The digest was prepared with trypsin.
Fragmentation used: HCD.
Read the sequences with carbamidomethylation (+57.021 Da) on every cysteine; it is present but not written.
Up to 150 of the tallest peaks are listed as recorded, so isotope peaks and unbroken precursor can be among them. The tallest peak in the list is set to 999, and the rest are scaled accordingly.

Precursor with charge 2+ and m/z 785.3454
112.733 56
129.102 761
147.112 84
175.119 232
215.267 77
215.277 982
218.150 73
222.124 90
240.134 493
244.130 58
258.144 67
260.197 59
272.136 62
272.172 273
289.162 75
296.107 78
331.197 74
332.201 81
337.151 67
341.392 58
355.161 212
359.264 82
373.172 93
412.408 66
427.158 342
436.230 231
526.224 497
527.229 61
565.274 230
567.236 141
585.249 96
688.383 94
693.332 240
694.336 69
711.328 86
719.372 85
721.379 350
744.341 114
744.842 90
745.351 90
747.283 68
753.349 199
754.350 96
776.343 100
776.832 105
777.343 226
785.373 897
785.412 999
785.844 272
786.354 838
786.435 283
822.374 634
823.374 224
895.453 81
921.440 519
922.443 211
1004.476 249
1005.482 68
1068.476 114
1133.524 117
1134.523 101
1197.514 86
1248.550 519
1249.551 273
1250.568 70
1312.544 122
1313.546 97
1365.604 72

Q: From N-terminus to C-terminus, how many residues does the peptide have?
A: Residue count: 12.

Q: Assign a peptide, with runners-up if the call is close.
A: EKDEM(ox)VEQEFNR, probability 0.99

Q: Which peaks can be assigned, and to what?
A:
- 822.374: y6
- 1248.550: y10-CH4SO
- 921.440: y7
- 526.224: y8-NH3²⁺
- 240.134: b2-H2O
- 1249.551: y10-CH4SO isotope
- 1004.476: y8-CH4SO
- 693.332: y5
- 175.119: y1
- 436.230: y3
- 565.274: y4
- 823.374: y6 isotope
- 355.161: b3-H2O
- 922.443: y7 isotope
- 753.349: precursor-CH4SO²⁺
- 1312.544: y10
- 1133.524: y9-CH4SO
- 1068.476: y8
- 776.832: precursor-NH3²⁺
- 1134.523: y9-CH4SO isotope
- 776.343: precursor-H2O²⁺
- 1313.546: y10 isotope
- 585.249: b5-CH4SO
- 373.172: b3
- 1197.514: y9
- 289.162: y2
- 694.336: y5 isotope
- 1005.482: y8-CH4SO isotope
- 258.144: b2
- 272.136: y2-NH3
- 244.130: KD internal

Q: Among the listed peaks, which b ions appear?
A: b2 and b3.

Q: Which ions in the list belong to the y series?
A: y1, y2, y3, y4, y5, y6, y7, y8, y9 and y10.

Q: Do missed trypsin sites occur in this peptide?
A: Total missed: 1 (after K2).